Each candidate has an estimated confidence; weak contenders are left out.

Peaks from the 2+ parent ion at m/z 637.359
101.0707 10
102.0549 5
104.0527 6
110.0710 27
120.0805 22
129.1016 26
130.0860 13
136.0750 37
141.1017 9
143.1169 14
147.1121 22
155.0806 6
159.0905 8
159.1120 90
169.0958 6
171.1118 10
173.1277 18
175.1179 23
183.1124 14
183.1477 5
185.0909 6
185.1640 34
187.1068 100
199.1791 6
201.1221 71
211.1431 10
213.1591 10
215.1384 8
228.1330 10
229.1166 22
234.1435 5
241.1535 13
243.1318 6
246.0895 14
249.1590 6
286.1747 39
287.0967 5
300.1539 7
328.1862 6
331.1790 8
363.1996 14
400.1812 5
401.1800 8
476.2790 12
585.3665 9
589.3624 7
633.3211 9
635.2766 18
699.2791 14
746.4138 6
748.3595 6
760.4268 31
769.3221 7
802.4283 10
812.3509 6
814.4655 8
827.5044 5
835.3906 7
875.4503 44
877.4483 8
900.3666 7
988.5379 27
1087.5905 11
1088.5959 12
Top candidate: SVVIDGNLITSR - high
PTMs: none; Molecular formula: C54H96N16O19; Theoretical neutral mass: 1272.7038 Da; Order taken from the database: S1-V2, G6-N7, T10-S11
Identified fragments: a2 = 159.1120, b2-18 = 169.0958, y1 = 175.1179, b2 = 187.1068, b3 = 286.1747, int. DGN = 287.0967, int. VID = 328.1862, y3 = 363.1996, int. IDGN = 400.1812, y4 = 476.2790, y5 = 589.3624, y7 = 760.4268, y8 = 875.4503, y9 = 988.5379

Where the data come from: Protein digestion was performed with trypsin. Mass spectrometer Q Exactive, fragmentation HCD.